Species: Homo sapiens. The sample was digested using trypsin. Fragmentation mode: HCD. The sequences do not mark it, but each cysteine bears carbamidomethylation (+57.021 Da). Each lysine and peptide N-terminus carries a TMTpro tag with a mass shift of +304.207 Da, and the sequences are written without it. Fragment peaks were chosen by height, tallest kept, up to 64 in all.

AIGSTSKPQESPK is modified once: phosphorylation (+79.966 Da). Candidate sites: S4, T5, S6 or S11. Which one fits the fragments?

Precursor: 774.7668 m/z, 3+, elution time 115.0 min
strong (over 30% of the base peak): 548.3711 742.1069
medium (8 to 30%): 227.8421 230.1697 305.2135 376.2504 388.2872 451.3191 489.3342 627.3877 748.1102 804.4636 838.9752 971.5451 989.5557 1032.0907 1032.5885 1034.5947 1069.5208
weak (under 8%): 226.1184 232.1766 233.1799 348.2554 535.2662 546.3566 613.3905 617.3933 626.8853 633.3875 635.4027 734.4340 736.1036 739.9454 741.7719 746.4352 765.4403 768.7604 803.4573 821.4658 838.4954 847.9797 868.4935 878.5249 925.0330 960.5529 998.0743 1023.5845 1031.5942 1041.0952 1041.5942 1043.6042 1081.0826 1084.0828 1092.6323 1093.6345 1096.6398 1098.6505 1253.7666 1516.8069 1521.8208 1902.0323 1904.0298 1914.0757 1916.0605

The signal assigned to b7(2+) at 627.3877, b10(2+) at 804.4636 and y6 at 1069.5208 is compatible with S11 and not with S6. For b7(2+) at 627.3877, b10(2+) at 804.4636 and y6 at 1069.5208, S11 gives a match and placement on T5 gives none. Checked against b7(2+) at 627.3877, b10(2+) at 804.4636 and y6 at 1069.5208: S11 fits, no fit for S4. Result: site S11, AIGSTSKPQES[Phospho]PK.

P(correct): 99%
Fragment annotation: internal-PQ = 226.1184, cleaved tag = 305.2135, a1 = 348.2554, b1 = 376.2504, y1 = 451.3191, b2 = 489.3342, y6(2+) = 535.2662, b3 = 546.3566, y2 = 548.3711, y3-98 = 617.3933, b7(2+) = 627.3877, b4 = 633.3875, b5 = 734.4340, b9(2+) = 739.9454, p-98(3+) = 742.1069, y4-98 = 746.4352, p-18(3+) = 768.7604, b6-18 = 803.4573, b10(2+) = 804.4636, b6 = 821.4658, b11-98(2+) = 838.9752, y11-98(2+) = 868.4935, y12-98(2+) = 925.0330, y6-98 = 971.5451, y6 = 1069.5208, b7 = 1253.7666